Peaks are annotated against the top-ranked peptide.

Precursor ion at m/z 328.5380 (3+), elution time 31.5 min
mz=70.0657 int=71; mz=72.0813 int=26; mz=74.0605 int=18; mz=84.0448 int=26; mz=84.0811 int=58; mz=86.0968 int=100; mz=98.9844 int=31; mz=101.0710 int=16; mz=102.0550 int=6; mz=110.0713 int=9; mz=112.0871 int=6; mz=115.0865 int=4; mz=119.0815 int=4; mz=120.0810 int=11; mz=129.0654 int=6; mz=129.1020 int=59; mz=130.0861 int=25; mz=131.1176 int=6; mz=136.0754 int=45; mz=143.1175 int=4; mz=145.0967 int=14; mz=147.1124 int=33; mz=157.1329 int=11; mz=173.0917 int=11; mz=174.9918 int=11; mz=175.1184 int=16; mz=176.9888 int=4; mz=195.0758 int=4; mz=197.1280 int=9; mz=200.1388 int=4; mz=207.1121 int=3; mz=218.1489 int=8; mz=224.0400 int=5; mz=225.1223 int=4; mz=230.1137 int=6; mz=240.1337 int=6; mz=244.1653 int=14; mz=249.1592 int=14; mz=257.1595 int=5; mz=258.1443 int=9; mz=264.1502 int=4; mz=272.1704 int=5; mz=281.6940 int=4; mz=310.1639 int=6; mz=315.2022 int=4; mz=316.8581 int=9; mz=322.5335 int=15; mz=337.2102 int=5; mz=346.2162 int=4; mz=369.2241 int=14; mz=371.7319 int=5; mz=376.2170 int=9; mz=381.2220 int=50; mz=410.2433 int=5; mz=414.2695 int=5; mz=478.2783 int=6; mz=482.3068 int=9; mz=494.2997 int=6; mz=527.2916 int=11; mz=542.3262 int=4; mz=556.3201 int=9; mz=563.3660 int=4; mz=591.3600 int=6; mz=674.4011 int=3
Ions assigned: imm. P = 70.07, y_1(2+) = 74.06, imm. Q-NH3 = 84.04, imm. K-NH3 = 84.08, imm. L/I = 86.10, a_1 = 101.07, imm. R-NH3 = 112.09, y_1-H2O = 129.10, y_1-NH3 = 130.09, y_1 = 147.11, b_2-NH3 = 225.12, int(TQ) = 230.11, y_2-H2O = 257.16, y_2-NH3 = 258.14, precursor-H2O(3+) = 322.53, b_6-H2O(2+) = 346.22, y_6(2+) = 371.73, y_3 = 376.22, b_3-NH3 = 381.22, b_7-H2O(2+) = 410.24, b_4-NH3 = 478.28, b_5-NH3 = 591.36
Hits:
1) QIRPLTQK (fairly high)
Modified residues: none
Elemental formula: C43H78N14O12
Theoretical neutral mass: 982.5924 Da
Error: -0.2 ppm
Share of listed intensity explained: 58%
Backbone bonds with an ion: 3 of 7
Protein: Mediator of RNA polymerase II transcription subunit 26 (Med26, Q7TN02)
Measured neutral mass: 982.592 Da

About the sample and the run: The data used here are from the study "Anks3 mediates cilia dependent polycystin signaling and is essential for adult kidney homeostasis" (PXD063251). The sample was prepared from Mus musculus. The sample: strain: Pkd1 flox/flox; Pax8rtTA; TetOCre; material: primary kidney cell culture; extract: anti-Anks3 immunoprecipitate, 75 kDa gel band. Digestion protease: trypsin. Spectra were acquired on Q Exactive Plus.